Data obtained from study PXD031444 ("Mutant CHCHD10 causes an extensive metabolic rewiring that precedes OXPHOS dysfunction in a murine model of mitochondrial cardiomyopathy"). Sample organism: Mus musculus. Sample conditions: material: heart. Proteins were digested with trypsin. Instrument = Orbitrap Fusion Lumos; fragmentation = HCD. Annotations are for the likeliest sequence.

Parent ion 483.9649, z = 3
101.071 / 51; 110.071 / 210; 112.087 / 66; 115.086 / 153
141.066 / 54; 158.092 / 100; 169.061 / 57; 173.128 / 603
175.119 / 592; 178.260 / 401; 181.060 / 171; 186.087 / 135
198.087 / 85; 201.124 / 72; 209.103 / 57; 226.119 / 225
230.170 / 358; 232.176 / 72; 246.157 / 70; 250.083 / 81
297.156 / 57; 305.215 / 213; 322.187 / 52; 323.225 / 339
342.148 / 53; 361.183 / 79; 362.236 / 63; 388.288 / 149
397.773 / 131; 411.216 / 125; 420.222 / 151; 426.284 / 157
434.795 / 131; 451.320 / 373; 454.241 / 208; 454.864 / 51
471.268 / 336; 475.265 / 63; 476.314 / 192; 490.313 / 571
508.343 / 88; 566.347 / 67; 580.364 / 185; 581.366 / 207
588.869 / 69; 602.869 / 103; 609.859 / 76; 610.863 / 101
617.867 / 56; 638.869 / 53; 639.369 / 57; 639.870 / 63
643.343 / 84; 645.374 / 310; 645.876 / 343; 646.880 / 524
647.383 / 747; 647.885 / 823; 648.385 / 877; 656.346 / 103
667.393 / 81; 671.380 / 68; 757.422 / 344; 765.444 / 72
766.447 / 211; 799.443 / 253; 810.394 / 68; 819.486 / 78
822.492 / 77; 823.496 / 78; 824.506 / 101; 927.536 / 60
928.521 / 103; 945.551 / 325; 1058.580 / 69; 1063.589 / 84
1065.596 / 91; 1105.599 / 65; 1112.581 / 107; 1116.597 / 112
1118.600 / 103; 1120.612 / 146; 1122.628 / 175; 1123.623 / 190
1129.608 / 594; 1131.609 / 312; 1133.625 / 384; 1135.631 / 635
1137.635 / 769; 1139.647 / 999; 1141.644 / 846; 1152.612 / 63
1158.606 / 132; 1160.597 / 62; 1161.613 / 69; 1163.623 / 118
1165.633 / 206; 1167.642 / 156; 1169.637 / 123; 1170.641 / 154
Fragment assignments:
175.119	y1
490.313	b4++
471.268	y4
305.215	whole tag
454.241	y4-NH3
426.284	b3++
397.773	b2++
602.869	b6++
656.346	y6
158.092	y1-NH3
246.157	y2
112.087	imm R-NH3
362.236	b1
101.071	imm Q
Top candidate: (+304.21)-GK(+304.21)GQPQAR (good)
PTMs: a TMTpro tag on the N-terminus and a TMTpro tag on K2 | Molecular formula: C50[13C]14H110N16[15N]4O17 | Monoisotopic mass: 1448.8709 Da | Matched intensity: 13% | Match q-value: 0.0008 | Stretches of unproven order: P5-Q6